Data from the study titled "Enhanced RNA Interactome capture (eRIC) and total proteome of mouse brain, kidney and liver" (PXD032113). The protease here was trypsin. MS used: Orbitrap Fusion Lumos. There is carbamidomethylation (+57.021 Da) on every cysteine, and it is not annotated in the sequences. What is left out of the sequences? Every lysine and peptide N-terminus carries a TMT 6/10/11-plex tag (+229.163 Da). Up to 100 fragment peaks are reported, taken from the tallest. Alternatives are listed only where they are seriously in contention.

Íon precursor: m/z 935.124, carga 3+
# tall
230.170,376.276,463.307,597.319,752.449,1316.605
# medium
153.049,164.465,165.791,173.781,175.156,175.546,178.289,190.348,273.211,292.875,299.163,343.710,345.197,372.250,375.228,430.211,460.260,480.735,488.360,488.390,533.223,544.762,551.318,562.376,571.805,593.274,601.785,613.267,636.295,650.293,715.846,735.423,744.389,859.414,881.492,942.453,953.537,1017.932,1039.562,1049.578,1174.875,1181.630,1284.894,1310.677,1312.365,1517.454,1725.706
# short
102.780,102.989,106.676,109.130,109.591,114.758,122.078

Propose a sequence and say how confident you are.
  ETHFDTQNNISTM(+15.99)SAEW(+3.99)VSK (0.90)

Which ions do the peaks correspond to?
[(230.170, "whole tag"), (299.163, "b3^2+"), (376.276, "y1"), (430.211, "b5^2+"), (460.260, "b2"), (463.307, "y2"), (480.735, "b6^2+"), (544.762, "b7^2+"), (562.376, "y3"), (593.274, "b8-NH3^2+"), (597.319, "b3"), (601.785, "b8^2+"), (650.293, "b9-NH3^2+"), (735.423, "y4-NH3"), (744.389, "b4"), (752.449, "y4"), (859.414, "b5"), (881.492, "y5"), (942.453, "b6-H2O"), (1039.562, "y7"), (1310.677, "y10-CH4SO"), (1316.605, "b9")]

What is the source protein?
ATP-dependent DNA/RNA helicase DHX36 (Dhx36, Q8VHK9), residues 567 to 586.

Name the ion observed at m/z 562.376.
Peak at m/z 562.376, assigned y3: the last 3 residues (VSK), charge 1+.